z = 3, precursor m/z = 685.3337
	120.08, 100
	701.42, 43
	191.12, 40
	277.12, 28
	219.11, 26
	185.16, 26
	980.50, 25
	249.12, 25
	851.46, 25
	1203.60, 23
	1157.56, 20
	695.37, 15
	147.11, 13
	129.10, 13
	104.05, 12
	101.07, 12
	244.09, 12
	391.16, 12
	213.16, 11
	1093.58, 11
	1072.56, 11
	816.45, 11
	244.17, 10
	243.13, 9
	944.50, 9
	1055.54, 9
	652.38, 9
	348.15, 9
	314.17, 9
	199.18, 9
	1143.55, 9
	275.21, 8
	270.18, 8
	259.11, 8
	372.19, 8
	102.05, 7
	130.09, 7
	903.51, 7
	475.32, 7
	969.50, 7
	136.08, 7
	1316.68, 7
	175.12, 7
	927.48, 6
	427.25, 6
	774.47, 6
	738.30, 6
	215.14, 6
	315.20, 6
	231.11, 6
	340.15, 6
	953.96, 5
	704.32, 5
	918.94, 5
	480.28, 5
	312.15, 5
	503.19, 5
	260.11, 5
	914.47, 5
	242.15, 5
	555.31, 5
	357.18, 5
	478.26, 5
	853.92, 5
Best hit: FAEFDQIMQQDPESLKK, 99%
Precursor error: -1.6 ppm | Cleavages seen: 12 of 16 | Source protein: Unconventional myosin-VI-like isoform X1 (LOC116306798, A0A6P8J413) | Position in protein: 756-772
Assigned peaks: Imm-Q 101.07 | Imm-E 102.05 | Imm-M 104.05 | Imm-F 120.08 | y1-H2O 129.10 | y1-NH3 130.09 | y1 147.11 | a2 191.12 | b2 219.11 | int QI 242.15 | int DQ 244.09 | int MQ 260.11 | y2 275.21 | b3 348.15 | int DQI 357.18 | int FDQ 391.16 | y4 475.32 | int MQQD 503.19 | int PESLK 555.31 | y6 701.42 | b6 738.30 | y7 816.45 | y14²⁺ 853.92 | y8-NH3 927.48 | y8 944.50 | y16²⁺ 953.96 | y9-NH3 1055.54 | y9 1072.56 | y10 1203.60 | y11 1316.68
Likely interfering peptide: EFIEGVSQFSVK (2+, m/z 685.35): b2 277.12 | y4 480.28 | y6 695.37 | y8 851.46 | y9 980.50 | y10 1093.58

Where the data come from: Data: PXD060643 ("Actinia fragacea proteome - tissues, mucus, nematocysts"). The sample derives from Actinia fragacea. The sample: material: nematocysts; extract: SDT buffer protein extract, trypsin digest. The proteins were cleaved with trypsin. MS instrument: Q Exactive HF.